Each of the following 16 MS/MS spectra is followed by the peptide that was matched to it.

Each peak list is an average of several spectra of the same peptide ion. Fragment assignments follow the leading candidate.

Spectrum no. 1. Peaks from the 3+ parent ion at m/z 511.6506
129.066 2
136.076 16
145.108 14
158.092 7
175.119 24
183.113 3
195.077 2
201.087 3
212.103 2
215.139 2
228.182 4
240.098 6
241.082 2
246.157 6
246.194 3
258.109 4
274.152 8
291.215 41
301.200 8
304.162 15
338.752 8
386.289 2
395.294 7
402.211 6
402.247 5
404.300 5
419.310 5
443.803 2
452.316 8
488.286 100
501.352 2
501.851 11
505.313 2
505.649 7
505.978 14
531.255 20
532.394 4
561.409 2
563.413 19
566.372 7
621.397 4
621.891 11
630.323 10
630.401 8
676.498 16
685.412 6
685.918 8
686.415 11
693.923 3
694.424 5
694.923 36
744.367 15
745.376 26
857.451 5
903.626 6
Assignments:
291.22,y1
563.41,y2
676.50,y3
338.75,y3++
395.29,y4++
903.63,y5
452.32,y5++
501.85,y6++
566.37,y7++
630.40,y8++
274.15,b1
402.21,b2
531.26,b3
630.32,b4
744.37,b5
857.45,b6
443.80,y5-NH3++
621.40,y8-H2O++
246.16,a1
505.65,prec-H2O+++
505.98,prec-NH3+++
240.10,internal QE-H2O
258.11,internal QE
386.29,internal LK[iTRAQ4plex]
145.11,cleaved tag
Likeliest peptide: [iTRAQ4plex]-EQEVNILK[iTRAQ4plex]K[iTRAQ4plex] (prob. 99%)
Mods: an iTRAQ 4-plex tag on the N-terminus, an iTRAQ 4-plex tag on K8 and an iTRAQ 4-plex tag on K9
Formula: C60[13C]9H121N16[15N]3O19
Order not shown by the fragments: none

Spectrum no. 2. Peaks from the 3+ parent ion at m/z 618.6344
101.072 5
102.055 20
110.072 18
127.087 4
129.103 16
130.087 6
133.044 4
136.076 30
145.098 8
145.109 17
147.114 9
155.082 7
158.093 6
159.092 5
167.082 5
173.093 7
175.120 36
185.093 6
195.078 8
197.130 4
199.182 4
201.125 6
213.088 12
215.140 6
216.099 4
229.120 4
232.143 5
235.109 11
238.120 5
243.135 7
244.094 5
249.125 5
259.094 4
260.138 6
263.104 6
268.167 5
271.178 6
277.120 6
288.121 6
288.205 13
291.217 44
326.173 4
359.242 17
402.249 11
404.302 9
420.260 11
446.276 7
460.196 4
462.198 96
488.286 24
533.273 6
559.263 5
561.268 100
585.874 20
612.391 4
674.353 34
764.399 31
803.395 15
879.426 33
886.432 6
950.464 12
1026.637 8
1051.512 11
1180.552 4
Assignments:
175.12,y1
288.21,y2
359.24,y3
488.29,y4
764.40,y6
879.43,y7
950.46,y8
1051.51,y9
1180.55,y10
260.14,b1
462.20,b3
561.27,b4
674.35,b5
803.40,b6
158.09,y1-NH3
271.18,y2-NH3
886.43,b7-H2O
232.14,a1
533.27,a4
145.10,internal TA-CO
155.08,internal TA-H2O
173.09,internal TA
215.14,internal IE-CO
235.11,internal DF-CO
243.14,internal IE
249.13,internal FE-CO
259.09,internal EE
263.10,internal DF
277.12,internal FE
288.12,internal TAD
102.06,Imm-E
145.11,cleaved tag
Likeliest peptide: [iTRAQ4plex]-DSDVIETADFEEAIR (prob. 99%)
Mods: an iTRAQ 4-plex tag on the N-terminus
Formula: C76[13C]3H124N19[15N]O31
Order not shown by the fragments: S2-D3, F10-E11

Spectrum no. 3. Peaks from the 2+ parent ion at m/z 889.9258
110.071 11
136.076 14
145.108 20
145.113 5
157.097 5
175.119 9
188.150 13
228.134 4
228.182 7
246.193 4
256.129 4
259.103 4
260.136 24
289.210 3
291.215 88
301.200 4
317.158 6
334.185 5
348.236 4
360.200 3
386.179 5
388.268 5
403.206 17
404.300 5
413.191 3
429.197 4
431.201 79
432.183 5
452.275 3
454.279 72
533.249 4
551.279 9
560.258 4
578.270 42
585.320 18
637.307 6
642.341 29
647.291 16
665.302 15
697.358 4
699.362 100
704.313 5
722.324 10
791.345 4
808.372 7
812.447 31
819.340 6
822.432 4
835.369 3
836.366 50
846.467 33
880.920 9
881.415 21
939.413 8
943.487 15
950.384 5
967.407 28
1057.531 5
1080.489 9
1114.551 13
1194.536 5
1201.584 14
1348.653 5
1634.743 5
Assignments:
291.22,y1
454.28,y2
585.32,y3
642.34,y4
699.36,y5
812.45,y6
943.49,y7
1057.53,y8
1114.55,y9
1201.58,y10
1348.65,y11
260.14,b1
317.16,b2
431.20,b3
578.27,b4
665.30,b5
722.32,b6
836.37,b7
967.41,b8
1080.49,b9
1194.54,b11
413.19,b3-H2O
560.26,b4-H2O
647.29,b5-H2O
704.31,b6-H2O
819.34,b7-NH3
950.38,b8-NH3
403.21,a3
637.31,a5
808.37,a7
939.41,a8
880.92,prec-H2O++
881.42,prec-NH3++
228.13,internal IGG
259.10,internal SGN
136.08,Imm-Y
145.11,cleaved tag
Likeliest peptide: [iTRAQ4plex]-DGNFSGNMIGGMYK[iTRAQ4plex] (prob. 99%)
Mods: an iTRAQ 4-plex tag on the N-terminus and an iTRAQ 4-plex tag on K14
Formula: C71[13C]6H119N19[15N]2O23S2
Order not shown by the fragments: none

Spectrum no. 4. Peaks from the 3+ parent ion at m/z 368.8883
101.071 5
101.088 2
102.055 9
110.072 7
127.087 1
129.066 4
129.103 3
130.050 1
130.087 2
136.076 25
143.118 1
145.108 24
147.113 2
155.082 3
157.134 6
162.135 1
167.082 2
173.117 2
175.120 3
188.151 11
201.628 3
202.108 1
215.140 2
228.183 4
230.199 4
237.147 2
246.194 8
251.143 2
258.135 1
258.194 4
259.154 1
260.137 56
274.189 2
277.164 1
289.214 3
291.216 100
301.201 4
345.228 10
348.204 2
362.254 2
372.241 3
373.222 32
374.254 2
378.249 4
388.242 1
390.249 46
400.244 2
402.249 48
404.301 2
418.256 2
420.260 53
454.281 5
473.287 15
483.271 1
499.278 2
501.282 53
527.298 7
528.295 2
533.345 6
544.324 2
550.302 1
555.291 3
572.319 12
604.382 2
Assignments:
291.22,y1
420.26,y2
533.35,y3
604.38,y4
260.14,b1
373.22,b2
501.28,b3
572.32,b4
274.19,y1-NH3
402.25,y2-H2O
201.63,y2-H2O++
483.27,b3-H2O
555.29,b4-NH3
345.23,a2
473.29,a3
544.32,a4
101.07,Imm-Q
102.06,Imm-E
145.11,cleaved tag
Likeliest peptide: [iTRAQ4plex]-DLQAIEK[iTRAQ4plex] (prob. 99%)
Mods: an iTRAQ 4-plex tag on the N-terminus and an iTRAQ 4-plex tag on K7
Formula: C43[13C]6H85N11[15N]2O15
Order not shown by the fragments: none

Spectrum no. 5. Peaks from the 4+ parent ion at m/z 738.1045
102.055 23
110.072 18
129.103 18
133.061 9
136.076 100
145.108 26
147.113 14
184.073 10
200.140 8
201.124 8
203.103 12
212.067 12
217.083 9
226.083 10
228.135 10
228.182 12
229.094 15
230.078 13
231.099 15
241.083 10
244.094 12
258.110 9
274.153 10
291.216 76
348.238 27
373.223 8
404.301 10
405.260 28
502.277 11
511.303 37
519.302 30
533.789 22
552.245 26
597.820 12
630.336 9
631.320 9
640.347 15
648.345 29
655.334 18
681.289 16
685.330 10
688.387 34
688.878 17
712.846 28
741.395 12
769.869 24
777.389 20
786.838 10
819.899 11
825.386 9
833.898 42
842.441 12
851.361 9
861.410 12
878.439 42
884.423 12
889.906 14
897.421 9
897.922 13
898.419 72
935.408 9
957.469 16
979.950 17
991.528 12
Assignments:
291.22,y1
405.26,y2
519.30,y3
648.35,y4
777.39,y5
878.44,y6
991.53,y7
274.15,b1
552.25,b3
681.29,b4
533.79,b6++
597.82,b7++
655.33,b8++
712.85,b9++
769.87,b10++
833.90,b11++
898.42,b12++
979.95,b13++
502.28,y3-NH3
630.34,y4-H2O
631.32,y4-NH3
861.41,y6-NH3
825.39,b11-NH3++
889.91,b12-NH3++
203.10,internal TE-CO
229.09,internal NN
230.08,internal DN
231.10,internal TE
244.09,internal QD
258.11,internal QE
102.06,Imm-E
136.08,Imm-Y
145.11,cleaved tag
Likeliest peptide: [iTRAQ4plex]-EYDELK[iTRAQ4plex]QDDNQEYITEENNK[iTRAQ4plex] (prob. 99%)
Mods: an iTRAQ 4-plex tag on the N-terminus, an iTRAQ 4-plex tag on K6 and an iTRAQ 4-plex tag on K20
Formula: C117[13C]9H193N30[15N]3O48
Order not shown by the fragments: Y2-D3, L5-K6

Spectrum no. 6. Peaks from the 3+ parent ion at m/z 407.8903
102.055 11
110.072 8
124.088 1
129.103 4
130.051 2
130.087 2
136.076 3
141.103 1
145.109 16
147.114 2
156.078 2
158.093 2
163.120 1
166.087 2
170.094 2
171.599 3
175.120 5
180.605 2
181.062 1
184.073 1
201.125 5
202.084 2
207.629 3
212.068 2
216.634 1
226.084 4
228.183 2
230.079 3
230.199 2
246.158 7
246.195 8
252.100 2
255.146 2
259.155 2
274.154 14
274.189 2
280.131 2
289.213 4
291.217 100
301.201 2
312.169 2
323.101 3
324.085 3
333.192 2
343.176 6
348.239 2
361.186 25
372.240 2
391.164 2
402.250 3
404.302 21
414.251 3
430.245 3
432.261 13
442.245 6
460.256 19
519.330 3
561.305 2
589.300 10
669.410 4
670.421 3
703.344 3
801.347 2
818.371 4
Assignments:
291.22,y1
404.30,y2
519.33,y3
274.15,b1
361.19,b2
460.26,b3
589.30,b4
703.34,b5
818.37,b6
274.19,y1-NH3
343.18,b2-H2O
442.25,b3-H2O
801.35,b6-NH3
246.16,a1
333.19,a2
432.26,a3
561.31,a4
202.08,internal ND-CO
230.08,internal ND
102.06,Imm-E
145.11,cleaved tag
Likeliest peptide: [iTRAQ4plex]-ESVENDIK[iTRAQ4plex] (prob. 99%)
Mods: an iTRAQ 4-plex tag on the N-terminus and an iTRAQ 4-plex tag on K8
Formula: C46[13C]6H88N12[15N]2O19
Protein: Merozoite surface protein 1 (MSP1, Q8I0U8)
Order not shown by the fragments: none

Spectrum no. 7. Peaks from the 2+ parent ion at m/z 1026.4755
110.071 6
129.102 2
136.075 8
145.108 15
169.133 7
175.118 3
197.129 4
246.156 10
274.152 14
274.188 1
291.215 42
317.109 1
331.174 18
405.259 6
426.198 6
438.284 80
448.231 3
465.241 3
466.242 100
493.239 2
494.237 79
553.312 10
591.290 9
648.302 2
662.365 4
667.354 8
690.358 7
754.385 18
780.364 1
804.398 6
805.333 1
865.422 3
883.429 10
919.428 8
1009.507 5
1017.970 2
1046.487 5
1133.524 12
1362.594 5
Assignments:
291.22,y1
438.28,y2
553.31,y3
667.35,y4
754.39,y5
883.43,y6
1046.49,y7
1133.52,y8
1362.59,y10
274.15,b1
331.17,b2
494.24,b3
591.29,b4
690.36,b5
804.40,b6
919.43,b7
274.19,y1-NH3
865.42,y6-H2O
246.16,a1
466.24,a3
662.37,a5
1017.97,prec-NH3++
169.13,internal PV-CO
197.13,internal PV
317.11,internal NDS
426.20,internal PVND
136.08,Imm-Y
145.11,cleaved tag
Likeliest peptide: [iTRAQ4plex]-EGYPVNDSYESNDFK[iTRAQ4plex] (prob. 99%)
Mods: an iTRAQ 4-plex tag on the N-terminus and an iTRAQ 4-plex tag on K15
Formula: C85[13C]6H130N20[15N]2O32
Order not shown by the fragments: none

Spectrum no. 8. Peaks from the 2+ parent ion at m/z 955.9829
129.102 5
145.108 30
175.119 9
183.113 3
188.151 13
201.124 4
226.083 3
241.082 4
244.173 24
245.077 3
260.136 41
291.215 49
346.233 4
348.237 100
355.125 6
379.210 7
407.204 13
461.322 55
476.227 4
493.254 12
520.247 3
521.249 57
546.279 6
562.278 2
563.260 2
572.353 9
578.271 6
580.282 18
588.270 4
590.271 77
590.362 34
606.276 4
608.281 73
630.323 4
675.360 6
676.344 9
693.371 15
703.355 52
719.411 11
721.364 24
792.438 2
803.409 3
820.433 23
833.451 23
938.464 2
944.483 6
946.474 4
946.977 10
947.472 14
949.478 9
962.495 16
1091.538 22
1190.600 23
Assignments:
291.22,y1
348.24,y2
461.32,y3
590.36,y4
719.41,y5
833.45,y6
962.50,y7
1091.54,y8
1190.60,y9
260.14,b1
407.20,b2
521.25,b3
608.28,b4
721.36,b5
820.43,b6
949.48,b7
572.35,y4-H2O
944.48,y7-H2O
590.27,b4-H2O
703.36,b5-H2O
803.41,b6-NH3
379.21,a2
493.25,a3
580.28,a4
693.37,a5
792.44,a6
946.98,prec-H2O++
947.47,prec-NH3++
183.11,internal SI-H2O
201.12,internal SI
145.11,cleaved tag
Likeliest peptide: [iTRAQ4plex]-DFNSIVEENEEIGK[iTRAQ4plex] (prob. 99%)
Mods: an iTRAQ 4-plex tag on the N-terminus and an iTRAQ 4-plex tag on K14
Formula: C77[13C]6H131N19[15N]2O30
Order not shown by the fragments: none

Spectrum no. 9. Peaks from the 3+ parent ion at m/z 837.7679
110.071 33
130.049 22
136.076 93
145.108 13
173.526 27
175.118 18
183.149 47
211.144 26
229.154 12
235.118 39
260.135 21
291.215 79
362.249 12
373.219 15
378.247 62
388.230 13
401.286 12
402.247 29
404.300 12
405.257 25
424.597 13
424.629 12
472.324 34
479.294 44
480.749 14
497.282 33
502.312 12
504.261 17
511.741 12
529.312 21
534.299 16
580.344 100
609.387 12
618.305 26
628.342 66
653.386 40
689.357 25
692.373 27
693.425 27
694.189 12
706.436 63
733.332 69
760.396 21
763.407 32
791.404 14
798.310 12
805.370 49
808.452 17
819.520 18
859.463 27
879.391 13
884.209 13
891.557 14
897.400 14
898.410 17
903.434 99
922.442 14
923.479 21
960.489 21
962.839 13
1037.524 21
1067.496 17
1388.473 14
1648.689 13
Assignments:
291.22,y1
378.25,y2
479.29,y3
580.34,y4
693.43,y5
808.45,y6
923.48,y7
1037.52,y8
260.14,b1
373.22,b2
504.26,b3
618.31,b4
733.33,b5
903.43,b7
183.15,internal PI-CO
211.14,internal PI
136.08,Imm-Y
145.11,cleaved tag
Likeliest peptide: [iTRAQ4plex]-DIMNDAVYPIVVNDDITTSK[iTRAQ4plex] (prob. 99%)
Mods: an iTRAQ 4-plex tag on the N-terminus and an iTRAQ 4-plex tag on K20
Formula: C104[13C]6H179N25[15N]2O37S
Order not shown by the fragments: A6-V7, Y8-V12

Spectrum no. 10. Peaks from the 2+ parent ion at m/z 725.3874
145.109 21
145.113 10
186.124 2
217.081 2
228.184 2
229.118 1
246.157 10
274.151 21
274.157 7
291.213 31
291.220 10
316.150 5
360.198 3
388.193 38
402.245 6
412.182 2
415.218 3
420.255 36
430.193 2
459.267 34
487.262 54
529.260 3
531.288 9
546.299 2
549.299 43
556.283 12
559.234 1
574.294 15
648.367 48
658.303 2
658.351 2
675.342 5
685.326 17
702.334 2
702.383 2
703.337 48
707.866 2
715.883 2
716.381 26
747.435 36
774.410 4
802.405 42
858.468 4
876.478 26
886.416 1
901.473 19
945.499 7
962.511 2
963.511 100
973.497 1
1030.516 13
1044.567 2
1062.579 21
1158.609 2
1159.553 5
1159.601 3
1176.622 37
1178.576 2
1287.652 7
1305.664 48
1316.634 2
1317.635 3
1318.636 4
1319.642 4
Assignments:
291.21,y1
420.26,y2
549.30,y3
648.37,y4
747.44,y5
876.48,y6
963.51,y7
1062.58,y8
1176.62,y9
274.15,b1
388.19,b2
487.26,b3
574.29,b4
703.34,b5
802.41,b6
901.47,b7
1030.52,b8
1159.55,b9
402.25,y2-H2O
531.29,y3-H2O
858.47,y6-H2O
945.50,y7-H2O
1044.57,y8-H2O
1158.61,y9-H2O
1159.60,y9-NH3
556.28,b4-H2O
685.33,b5-H2O
246.16,a1
360.20,a2
459.27,a3
546.30,a4
675.34,a5
774.41,a6
716.38,prec-H2O++
217.08,internal SE
229.12,internal EV
316.15,internal VSE
415.22,internal VSEV
430.19,internal NVSE
145.11,cleaved tag
Likeliest peptide: [iTRAQ4plex]-ENVSEVVEEK[iTRAQ4plex] (prob. 99%)
Mods: an iTRAQ 4-plex tag on the N-terminus and an iTRAQ 4-plex tag on K10
Formula: C56[13C]6H104N14[15N]2O23
Order not shown by the fragments: none

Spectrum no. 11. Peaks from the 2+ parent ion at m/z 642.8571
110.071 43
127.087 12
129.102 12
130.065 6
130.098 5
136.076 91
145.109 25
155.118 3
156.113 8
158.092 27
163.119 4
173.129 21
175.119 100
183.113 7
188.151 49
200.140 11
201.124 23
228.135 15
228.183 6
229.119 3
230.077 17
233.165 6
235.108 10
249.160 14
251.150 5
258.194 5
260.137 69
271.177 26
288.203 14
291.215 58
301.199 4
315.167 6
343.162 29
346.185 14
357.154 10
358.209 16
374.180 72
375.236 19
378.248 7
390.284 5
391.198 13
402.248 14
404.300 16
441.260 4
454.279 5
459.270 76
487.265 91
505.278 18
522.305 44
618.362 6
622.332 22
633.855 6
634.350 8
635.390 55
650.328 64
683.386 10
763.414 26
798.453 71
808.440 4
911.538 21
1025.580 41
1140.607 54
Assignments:
175.12,y1
288.20,y2
375.24,y3
522.31,y4
635.39,y5
798.45,y6
911.54,y7
1025.58,y8
260.14,b1
374.18,b2
487.27,b3
650.33,b4
763.41,b5
158.09,y1-NH3
271.18,y2-NH3
358.21,y3-NH3
505.28,y4-NH3
618.36,y5-NH3
357.15,b2-NH3
346.19,a2
459.27,a3
622.33,a4
633.86,prec-H2O++
634.35,prec-NH3++
173.13,internal SL-CO
183.11,internal SL-H2O
200.14,internal NL-CO
201.12,internal SL
228.14,internal NL
235.11,internal FS
391.20,internal NLY
136.08,Imm-Y
145.11,cleaved tag
Likeliest peptide: [iTRAQ4plex]-DNLYIFSLR (prob. 99%)
Mods: an iTRAQ 4-plex tag on the N-terminus
Formula: C57[13C]3H93N14[15N]O16
Order not shown by the fragments: none

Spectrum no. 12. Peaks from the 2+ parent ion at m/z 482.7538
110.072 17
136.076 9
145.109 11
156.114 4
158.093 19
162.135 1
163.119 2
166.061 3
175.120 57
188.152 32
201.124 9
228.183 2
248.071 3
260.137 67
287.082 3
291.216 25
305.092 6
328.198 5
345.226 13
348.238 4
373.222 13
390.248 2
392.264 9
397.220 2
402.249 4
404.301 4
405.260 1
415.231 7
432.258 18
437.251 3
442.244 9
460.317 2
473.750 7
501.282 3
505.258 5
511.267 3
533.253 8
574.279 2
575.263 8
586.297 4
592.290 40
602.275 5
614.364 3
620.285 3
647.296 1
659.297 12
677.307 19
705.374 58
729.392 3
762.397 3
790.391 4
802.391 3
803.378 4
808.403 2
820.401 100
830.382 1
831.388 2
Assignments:
175.12,y1
345.23,y3
432.26,y4
592.29,y5
705.37,y6
260.14,b1
373.22,b2
533.25,b3
620.29,b4
677.31,b5
790.39,b6
158.09,y1-NH3
328.20,y3-NH3
415.23,y4-NH3
574.28,y5-H2O
575.26,y5-NH3
602.28,b4-H2O
659.30,b5-H2O
505.26,a3
762.40,a6
473.75,prec-H2O++
248.07,internal C[Carbamidomethyl]S
287.08,internal C[Carbamidomethyl]SG-H2O
305.09,internal C[Carbamidomethyl]SG
145.11,cleaved tag
Likeliest peptide: [iTRAQ4plex]-DIC[Carbamidomethyl]SGLR (prob. 99%)
Mods: an iTRAQ 4-plex tag on the N-terminus and carbamidomethylation on C3
Formula: C36[13C]3H69N12[15N]O13S
Order not shown by the fragments: none

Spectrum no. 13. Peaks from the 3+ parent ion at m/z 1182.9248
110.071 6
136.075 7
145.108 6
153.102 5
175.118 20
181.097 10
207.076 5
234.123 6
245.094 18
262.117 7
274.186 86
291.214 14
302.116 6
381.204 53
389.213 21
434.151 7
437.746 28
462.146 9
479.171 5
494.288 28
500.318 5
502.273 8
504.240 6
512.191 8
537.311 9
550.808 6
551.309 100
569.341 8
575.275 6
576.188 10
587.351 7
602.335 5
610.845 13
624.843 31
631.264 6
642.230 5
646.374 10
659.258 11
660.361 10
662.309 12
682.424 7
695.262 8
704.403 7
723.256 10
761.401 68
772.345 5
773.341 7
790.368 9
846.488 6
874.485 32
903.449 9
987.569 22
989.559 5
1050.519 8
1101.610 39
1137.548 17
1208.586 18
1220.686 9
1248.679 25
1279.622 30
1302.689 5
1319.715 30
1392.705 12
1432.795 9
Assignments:
175.12,y1
274.19,y2
389.21,y3
504.24,y4
575.28,y5
662.31,y6
790.37,y7
903.45,y8
1050.52,y9
1137.55,y10
1208.59,y11
1279.62,y12
1392.71,y13
646.37,b3
761.40,b4
381.20,b4++
874.49,b5
437.75,b5++
987.57,b6
494.29,b6++
1101.61,b7
551.31,b7++
1248.68,b8
624.84,b8++
1319.72,b9
660.36,b9++
1432.80,b10
773.34,y7-NH3
1302.69,b9-NH3
846.49,a5
1220.69,a8
234.12,internal NF-CO
245.09,internal PM[Oxidation]
262.12,internal NF
302.12,internal PM[Oxidation]G
462.15,internal PM[Oxidation]GC[Carbamidomethyl]
479.17,internal GC[Carbamidomethyl]NF
502.27,internal K[iTRAQ4plex]ND
576.19,internal PM[Oxidation]GC[Carbamidomethyl]N
723.26,internal PM[Oxidation]GC[Carbamidomethyl]NF
145.11,cleaved tag
Likeliest peptide: [iTRAQ4plex]-DK[iTRAQ4plex]NDILNFAIPM[Oxidation]GC[Carbamidomethyl]NFIAASFIQSADDVR (prob. 99%)
Mods: an iTRAQ 4-plex tag on the N-terminus, an iTRAQ 4-plex tag on K2, oxidation on M12 and carbamidomethylation on C14
Formula: C150[13C]6H244N40[15N]2O48S2
Order not shown by the fragments: D1-N3, P11-F16

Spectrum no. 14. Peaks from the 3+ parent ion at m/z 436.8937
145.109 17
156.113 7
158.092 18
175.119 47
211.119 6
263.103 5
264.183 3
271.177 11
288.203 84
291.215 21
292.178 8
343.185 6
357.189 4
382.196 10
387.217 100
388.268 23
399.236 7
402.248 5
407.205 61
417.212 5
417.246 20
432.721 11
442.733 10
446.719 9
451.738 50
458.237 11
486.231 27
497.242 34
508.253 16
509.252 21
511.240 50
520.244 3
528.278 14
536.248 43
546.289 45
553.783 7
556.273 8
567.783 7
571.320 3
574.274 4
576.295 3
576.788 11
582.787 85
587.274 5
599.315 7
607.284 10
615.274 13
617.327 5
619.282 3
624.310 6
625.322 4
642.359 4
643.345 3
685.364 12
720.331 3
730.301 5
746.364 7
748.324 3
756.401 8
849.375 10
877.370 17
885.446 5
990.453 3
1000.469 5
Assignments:
175.12,y1
288.20,y2
417.25,y3
546.29,y4
387.22,y6++
451.74,y7++
509.25,y8++
292.18,b1
407.21,b2
536.25,b3
607.28,b4
382.20,b5++
446.72,b6++
511.24,b7++
567.78,b8++
158.09,y1-NH3
271.18,y2-NH3
399.24,y3-H2O
528.28,y4-H2O
685.36,y5-NH3
343.19,y5-NH3++
756.40,y6-NH3
885.45,y7-NH3
442.73,y7-H2O++
1000.47,y8-NH3
746.36,b5-NH3
264.18,a1
508.25,a3
357.19,internal EAR
486.23,internal EARE
145.11,cleaved tag
Likeliest peptide: [iTRAQ4plex]-FDEAREELR (prob. 99%)
Mods: an iTRAQ 4-plex tag on the N-terminus
Formula: C53[13C]3H89N16[15N]O19
Order not shown by the fragments: none

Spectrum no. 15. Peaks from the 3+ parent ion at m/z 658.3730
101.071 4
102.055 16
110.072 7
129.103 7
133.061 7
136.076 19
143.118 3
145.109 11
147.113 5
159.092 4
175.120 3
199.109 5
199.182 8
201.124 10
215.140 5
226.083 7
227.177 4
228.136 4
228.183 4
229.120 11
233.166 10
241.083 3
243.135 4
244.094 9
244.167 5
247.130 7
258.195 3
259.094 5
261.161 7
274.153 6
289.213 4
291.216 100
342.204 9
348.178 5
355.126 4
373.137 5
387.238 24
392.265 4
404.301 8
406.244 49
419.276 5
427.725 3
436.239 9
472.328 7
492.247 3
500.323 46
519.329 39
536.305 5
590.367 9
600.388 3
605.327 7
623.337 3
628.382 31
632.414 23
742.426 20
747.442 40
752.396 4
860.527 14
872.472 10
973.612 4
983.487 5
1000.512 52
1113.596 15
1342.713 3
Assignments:
291.22,y1
406.24,y2
519.33,y3
632.41,y4
747.44,y5
860.53,y6
973.61,y7
274.15,b1
387.24,b2
500.32,b3
628.38,b4
742.43,b5
1000.51,b7
1113.60,b8
983.49,b7-NH3
472.33,a3
600.39,a4
199.18,internal LI-CO
201.12,internal ID-CO
215.14,internal EL-CO
226.08,internal NE-H2O
227.18,internal LI
229.12,internal ID
241.08,internal EE-H2O
243.14,internal EL
244.09,internal NE
259.09,internal EE
342.20,internal LID
355.13,internal NEE-H2O
373.14,internal NEE
101.07,Imm-Q
102.06,Imm-E
145.11,cleaved tag
Likeliest peptide: [iTRAQ4plex]-ELIQNEELIDLIDK[iTRAQ4plex] (prob. 99%)
Mods: an iTRAQ 4-plex tag on the N-terminus and an iTRAQ 4-plex tag on K14
Formula: C82[13C]6H149N19[15N]2O29
Order not shown by the fragments: none

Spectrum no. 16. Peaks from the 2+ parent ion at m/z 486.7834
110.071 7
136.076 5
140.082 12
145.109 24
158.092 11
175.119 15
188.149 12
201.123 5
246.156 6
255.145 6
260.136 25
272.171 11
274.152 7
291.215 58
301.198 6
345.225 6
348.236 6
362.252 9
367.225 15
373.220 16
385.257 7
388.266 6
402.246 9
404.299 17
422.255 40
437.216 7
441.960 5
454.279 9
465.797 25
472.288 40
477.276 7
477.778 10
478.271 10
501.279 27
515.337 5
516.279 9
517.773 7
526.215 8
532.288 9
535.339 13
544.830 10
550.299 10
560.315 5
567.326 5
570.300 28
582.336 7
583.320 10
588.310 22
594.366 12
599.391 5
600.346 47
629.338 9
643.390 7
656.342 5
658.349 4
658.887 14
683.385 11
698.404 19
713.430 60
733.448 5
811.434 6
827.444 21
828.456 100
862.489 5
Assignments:
175.12,y1
272.17,y2
385.26,y3
472.29,y4
600.35,y5
713.43,y6
260.14,b1
373.22,b2
501.28,b3
588.31,b4
158.09,y1-NH3
255.15,y2-NH3
454.28,y4-H2O
582.34,y5-H2O
583.32,y5-NH3
570.30,b4-H2O
683.39,b5-H2O
345.23,a2
560.32,a4
477.78,prec-H2O++
478.27,prec-NH3++
145.11,cleaved tag
Likeliest peptide: [iTRAQ4plex]-DIQSLPR (prob. 99%)
Mods: an iTRAQ 4-plex tag on the N-terminus
Formula: C39[13C]3H73N12[15N]O13
Order not shown by the fragments: none

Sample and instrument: Taxonomy: Plasmodium falciparum. Frag. method: HCD.